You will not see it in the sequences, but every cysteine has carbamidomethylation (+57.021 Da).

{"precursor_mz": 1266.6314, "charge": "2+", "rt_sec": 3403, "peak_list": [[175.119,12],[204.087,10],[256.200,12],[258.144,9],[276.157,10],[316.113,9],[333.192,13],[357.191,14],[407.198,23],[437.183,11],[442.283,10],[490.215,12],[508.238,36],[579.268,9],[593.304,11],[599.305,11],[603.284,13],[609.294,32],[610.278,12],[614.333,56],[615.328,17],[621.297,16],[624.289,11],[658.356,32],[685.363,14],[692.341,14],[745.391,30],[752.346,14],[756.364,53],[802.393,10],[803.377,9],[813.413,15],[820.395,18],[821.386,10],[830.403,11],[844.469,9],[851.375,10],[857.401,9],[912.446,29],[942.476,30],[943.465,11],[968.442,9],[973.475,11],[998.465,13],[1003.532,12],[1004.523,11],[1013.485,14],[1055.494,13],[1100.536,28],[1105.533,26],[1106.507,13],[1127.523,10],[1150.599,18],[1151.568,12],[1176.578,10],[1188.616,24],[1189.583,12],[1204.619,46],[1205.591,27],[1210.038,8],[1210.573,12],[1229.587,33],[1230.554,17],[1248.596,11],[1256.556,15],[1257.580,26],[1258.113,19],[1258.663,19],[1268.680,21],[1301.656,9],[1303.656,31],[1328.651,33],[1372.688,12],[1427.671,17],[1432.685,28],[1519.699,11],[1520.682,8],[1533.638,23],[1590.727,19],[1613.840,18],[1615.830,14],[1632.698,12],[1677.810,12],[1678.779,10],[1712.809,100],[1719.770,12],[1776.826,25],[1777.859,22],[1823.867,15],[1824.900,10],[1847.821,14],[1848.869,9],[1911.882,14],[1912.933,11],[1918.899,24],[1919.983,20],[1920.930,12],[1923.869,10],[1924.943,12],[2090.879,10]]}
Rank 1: IK[Methyl]WGDAGAEYVVESTGVFTTMEK, 85%
Modifications: methylation on K2 | Molecular formula: C114H174N26O37S | Precursor error: +9.0 ppm | Bonds covered: 18 of 22 | Measured neutral mass: 2531.248 Da
Peak labels: 256.200 -> b2, 258.144 -> y2-H2O, 276.157 -> y2, 407.198 -> y3, 442.283 -> b3, 508.238 -> y4, 609.294 -> y5, 614.333 -> b5, 685.363 -> b6, 756.364 -> y6, 802.393 -> b15-NH3²⁺, 813.413 -> b8, 830.403 -> b16-H2O²⁺, 912.446 -> y8, 942.476 -> b9, 1013.485 -> y9, 1100.536 -> y10, 1105.533 -> b10, 1204.619 -> b11, 1229.587 -> y11, 1258.113 -> parent-NH3²⁺, 1303.656 -> b12, 1328.651 -> y12, 1432.685 -> b13, 1677.810 -> b16, 1918.899 -> y18

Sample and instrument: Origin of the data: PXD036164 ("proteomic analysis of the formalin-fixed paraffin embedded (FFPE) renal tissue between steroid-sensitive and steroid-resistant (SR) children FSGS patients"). The sample under study is from Homo sapiens. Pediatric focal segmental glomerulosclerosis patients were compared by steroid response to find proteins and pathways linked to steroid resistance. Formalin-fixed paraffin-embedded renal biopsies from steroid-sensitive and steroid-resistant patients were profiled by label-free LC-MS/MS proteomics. Sample conditions: material: kidney biopsy, formalin-fixed paraffin-embedded; clinical group: focal segmental glomerulosclerosis (children). The digestion used trypsin. Acquisition: HCD on Q Exactive HF.